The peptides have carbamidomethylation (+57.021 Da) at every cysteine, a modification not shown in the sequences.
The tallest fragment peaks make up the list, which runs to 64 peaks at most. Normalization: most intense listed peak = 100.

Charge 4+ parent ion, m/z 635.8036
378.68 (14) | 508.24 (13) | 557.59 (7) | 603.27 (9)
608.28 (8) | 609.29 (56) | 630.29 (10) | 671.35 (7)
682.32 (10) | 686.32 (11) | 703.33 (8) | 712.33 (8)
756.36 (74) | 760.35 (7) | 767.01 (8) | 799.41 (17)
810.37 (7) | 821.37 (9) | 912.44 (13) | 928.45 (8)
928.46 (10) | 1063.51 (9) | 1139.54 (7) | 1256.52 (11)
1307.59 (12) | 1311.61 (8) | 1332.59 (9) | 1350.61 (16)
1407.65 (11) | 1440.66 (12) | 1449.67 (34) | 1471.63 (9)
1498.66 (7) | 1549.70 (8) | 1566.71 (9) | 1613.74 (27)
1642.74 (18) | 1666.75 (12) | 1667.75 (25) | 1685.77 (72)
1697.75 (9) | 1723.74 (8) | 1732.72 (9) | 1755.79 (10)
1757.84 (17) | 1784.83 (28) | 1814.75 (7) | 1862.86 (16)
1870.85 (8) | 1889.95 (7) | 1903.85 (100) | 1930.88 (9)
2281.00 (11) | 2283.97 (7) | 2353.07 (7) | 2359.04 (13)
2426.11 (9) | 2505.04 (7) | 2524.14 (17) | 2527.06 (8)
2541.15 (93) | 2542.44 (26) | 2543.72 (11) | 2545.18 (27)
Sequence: no reliable match

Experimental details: Taxon: Homo sapiens. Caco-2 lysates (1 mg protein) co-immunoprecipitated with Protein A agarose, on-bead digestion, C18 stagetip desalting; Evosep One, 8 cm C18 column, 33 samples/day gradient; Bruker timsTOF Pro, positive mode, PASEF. Experimental condition: strain: Caco-2; material: cells. Peptides were generated by digestion with trypsin. Processing: isotope clusters collapsed and converted to charge 1; other peaks left as measured.